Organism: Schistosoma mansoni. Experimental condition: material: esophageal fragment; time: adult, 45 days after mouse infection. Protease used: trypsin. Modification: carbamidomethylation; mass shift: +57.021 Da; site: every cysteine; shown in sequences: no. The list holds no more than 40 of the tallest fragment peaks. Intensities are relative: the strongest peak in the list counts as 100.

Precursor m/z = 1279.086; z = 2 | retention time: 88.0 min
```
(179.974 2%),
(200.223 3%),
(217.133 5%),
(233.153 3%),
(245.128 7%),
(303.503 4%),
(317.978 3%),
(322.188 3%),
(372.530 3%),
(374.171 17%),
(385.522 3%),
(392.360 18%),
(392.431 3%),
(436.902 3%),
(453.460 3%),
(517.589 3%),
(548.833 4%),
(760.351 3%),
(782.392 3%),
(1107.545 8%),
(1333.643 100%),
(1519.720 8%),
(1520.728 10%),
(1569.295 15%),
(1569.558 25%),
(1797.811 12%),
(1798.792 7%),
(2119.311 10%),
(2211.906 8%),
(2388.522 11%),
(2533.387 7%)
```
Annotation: 322.188 -> y2 +FR | 782.392 -> y6 | 1107.545 -> y9 +PLD | 1333.643 -> y11 +PE | 1519.720 -> y12 +W | 1797.811 -> y14 +DY | 760.351 -> b7 | 217.133 -> int. PF-CO | 245.128 -> int. PF | 374.171 -> int. PFE | 1520.728 -> y12 iso1
Leading candidate: TGDPFEIDYWPEPLDVTMEFR
Reliability: 90%
PTMs: none; Monoisotopic mass: 2556.1519 Da; Explained intensity: 56%; Cleavages seen: 6 of 20; Protein match: AMP deaminase (A0A5K4F3M5); Residues: 355-375; Taxon: Schistosoma mansoni; Order not fixed by the main ion series: T1-I7, D8-Y9, P11-E12, P13-D15, V16-E19, F20-R21